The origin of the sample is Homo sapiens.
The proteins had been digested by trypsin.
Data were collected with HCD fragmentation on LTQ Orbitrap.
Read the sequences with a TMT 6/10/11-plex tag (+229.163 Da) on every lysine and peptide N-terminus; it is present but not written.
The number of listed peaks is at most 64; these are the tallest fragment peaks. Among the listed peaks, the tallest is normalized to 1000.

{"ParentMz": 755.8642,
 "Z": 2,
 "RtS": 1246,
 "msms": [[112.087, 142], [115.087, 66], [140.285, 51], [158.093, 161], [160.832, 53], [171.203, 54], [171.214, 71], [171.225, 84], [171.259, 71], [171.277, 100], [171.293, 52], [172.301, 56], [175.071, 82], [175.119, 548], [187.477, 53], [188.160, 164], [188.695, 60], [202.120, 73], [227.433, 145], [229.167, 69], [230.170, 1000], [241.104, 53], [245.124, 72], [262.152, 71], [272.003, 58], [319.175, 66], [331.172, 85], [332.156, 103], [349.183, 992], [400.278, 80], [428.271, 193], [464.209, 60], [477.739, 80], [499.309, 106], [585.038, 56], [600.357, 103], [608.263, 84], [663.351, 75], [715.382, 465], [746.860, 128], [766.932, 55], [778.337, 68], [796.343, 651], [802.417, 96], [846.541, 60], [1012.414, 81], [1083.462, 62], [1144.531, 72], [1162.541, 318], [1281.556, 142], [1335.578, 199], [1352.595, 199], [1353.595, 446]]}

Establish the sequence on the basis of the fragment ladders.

From precursor m/z 755.8642 and charge 2+, the neutral mass comes to 1509.714 Da.

y ions read from the C-terminal end; the starting point is water plus a proton (19.018):
y1 175.119: +156.101 = R
y2 262.152: +87.033 = S
y3 349.183: +87.031 = S
y4 464.209: +115.026 = D
y6 608.263: +144.054 = a gap that could be G + S
y8 796.343: +188.080 = a gap that could be G + M, or S + T
y10 1012.414: +216.071 = a gap that could be D + T, or E + S
y11 1083.462: +71.048 = A
Remainder from the last y ion to MH+: 427.26 = a gap that could be P + T, after taking off the terminal +229.16

b series, N-terminal residue first, counted from a proton (1.007):
b2 428.271: +427.264 = a gap that could be P + T, after taking off the terminal +229.16
b3 499.309: +71.038 = A
b4 600.357: +101.048 = T
b5 715.382: +115.025 = D
b6 802.417: +87.035 = S
b 1162.541: +360.124 = a gap of unknown composition
What is left from the last b ion to MH+ less water: 330.17 = a gap of unknown composition

b 802.417 plus y 608.263 differs from the neutral mass plus two protons by 101.05 = T

Putting the steps together: [427.264]ATDST[144.054]DSSR. This is not a full sequence.

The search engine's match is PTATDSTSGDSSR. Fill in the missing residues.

- [+229.1629]-PT: calculated 427.263, observed 427.264
- SG: calculated 144.053, observed 144.054
Its calculated mass is 1509.711 Da, and the precursor gives 1509.714.

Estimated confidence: 99%
Ions assigned:
  112.087 Imm-R-NH3
  158.093 y1-NH3+
  175.071 internal SS
  175.119 y1+
  230.170 tag ion
  245.124 y2-NH3+
  262.152 y2+
  331.172 y3-H2O+
  332.156 y3-NH3+
  349.183 y3+
  400.278 a2+
  428.271 b2+
  464.209 y4+
  499.309 b3+
  600.357 b4+
  608.263 y6+
  715.382 b5+
  746.860 precursor-H2O++
  778.337 y8-H2O+
  796.343 y8+
  802.417 b6+
  1012.414 y10+
  1083.462 y11+
  1144.531 b10-H2O+
  1162.541 b10+